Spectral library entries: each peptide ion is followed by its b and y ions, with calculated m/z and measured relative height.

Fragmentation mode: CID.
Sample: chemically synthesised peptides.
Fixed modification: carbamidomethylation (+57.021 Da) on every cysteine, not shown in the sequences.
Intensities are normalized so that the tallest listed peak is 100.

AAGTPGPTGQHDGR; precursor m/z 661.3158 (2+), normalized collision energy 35
232.140 8 y2+
301.151 5 b4+
347.167 2 y3+
434.207 3 y8++
462.718 2 y9++
484.226 4 y4+
511.244 100 y10++
561.768 5 y11++
590.279 10 y12++
612.285 2 y5+
625.797 3 y13++
669.306 3 y6+
838.405 1 b10+
867.407 6 y8+
924.428 4 y9+
975.464 1 b11+
1021.481 36 y10+
1090.491 6 b12+

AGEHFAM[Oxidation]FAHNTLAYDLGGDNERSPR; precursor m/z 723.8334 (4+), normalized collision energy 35
258.108 5 b3+
272.172 1 y2+
359.204 3 y3+
367.520 5 y10+++
379.699 21 y6++
380.658 5 b7++
395.167 8 b4+
437.212 1 y7++
454.192 3 b8++
460.216 1 y12+++
494.234 5 y9++
515.305 4 y4+
521.590 3 y14+++
542.236 16 b5+
550.776 100 y10++
555.273 1 y15+++
558.240 16 b10++
593.287 4 y16+++
598.263 3 b16+++
608.289 10 y11++
613.273 9 b6+
615.261 21 b11++
635.958 3 b17+++
638.973 36 y17+++
644.347 6 y5+
654.965 22 b18+++
662.652 14 y18+++
665.785 22 b12++
673.972 4 b19+++
689.821 34 y12++
711.675 13 y19+++
712.314 19 b20+++
750.329 1 b21+++
757.846 12 b14++
758.390 17 y6+
760.308 12 b7+
781.882 19 y14++
784.366 34 y21+++
793.343 6 b22+++
832.405 45 y15++
833.389 68 y22+++
839.378 6 b15++
845.377 13 b23+++
873.417 5 y7+
874.387 5 b24+++
879.075 16 y23+++
889.427 61 y16++
896.891 18 b16++
907.377 9 b8+
930.439 3 y8+
941.096 4 y25+++
953.433 4 b17++
957.956 26 y17++
978.414 16 b9+
981.944 4 b18++
987.460 3 y9+
993.475 9 y18++
1067.009 3 y19++
1067.968 6 b20++
1100.544 1 y10+
1115.473 1 b10+
1189.511 3 b22++

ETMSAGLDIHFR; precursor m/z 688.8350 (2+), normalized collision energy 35
231.098 2 b2+
322.187 26 y2+
362.138 2 b3+
400.724 3 y6++
429.235 15 y7++
449.170 3 b4+
459.246 43 y3+
464.754 10 y8++
508.270 15 y9++
520.207 4 b5+
528.245 7 b10++
572.330 62 y4+
573.790 52 y10++
577.229 7 b6+
601.779 5 b11++
624.314 23 y11++
800.441 20 y6+
805.340 9 b8+
857.463 100 y7+
918.424 5 b9+
928.500 30 y8+
1015.532 37 y9+
1055.483 45 b10+
1146.572 8 y10+
1202.551 8 b11+
1247.620 1 y11+